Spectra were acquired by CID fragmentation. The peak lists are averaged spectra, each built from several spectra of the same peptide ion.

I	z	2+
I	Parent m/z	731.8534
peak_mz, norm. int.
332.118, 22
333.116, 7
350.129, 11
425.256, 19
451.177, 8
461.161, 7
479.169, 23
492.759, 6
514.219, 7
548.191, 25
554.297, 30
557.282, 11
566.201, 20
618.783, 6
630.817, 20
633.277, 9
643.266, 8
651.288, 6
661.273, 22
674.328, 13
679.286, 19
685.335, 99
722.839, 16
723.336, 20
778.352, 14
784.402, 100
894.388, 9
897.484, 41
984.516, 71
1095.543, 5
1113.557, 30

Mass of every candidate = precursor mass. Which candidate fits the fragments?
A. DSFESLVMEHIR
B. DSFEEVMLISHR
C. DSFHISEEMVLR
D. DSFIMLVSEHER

Option A. The matched b and y ions number 16 for A, 8 for B, 5 for C and 5 for D.

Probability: 0.99
Ions assigned: 332.12 (b3-18); 333.12 (b3-18+i); 350.13 (b3); 425.26 (y3); 451.18 (a4); 461.16 (b4-18); 479.17 (b4); 492.76 (y8^2); 548.19 (b5-18); 554.30 (y4); 557.28 (y9^2); 566.20 (b5); 630.82 (y10^2); 651.29 (a6); 661.27 (b6-18); 674.33 (y11^2); 679.29 (b6); 685.34 (y5); 722.84 (precursor-18^2); 723.34 (precursor-17^2); 778.35 (b7); 784.40 (y6); 897.48 (y7); 984.52 (y8); 1095.54 (y9-18); 1113.56 (y9)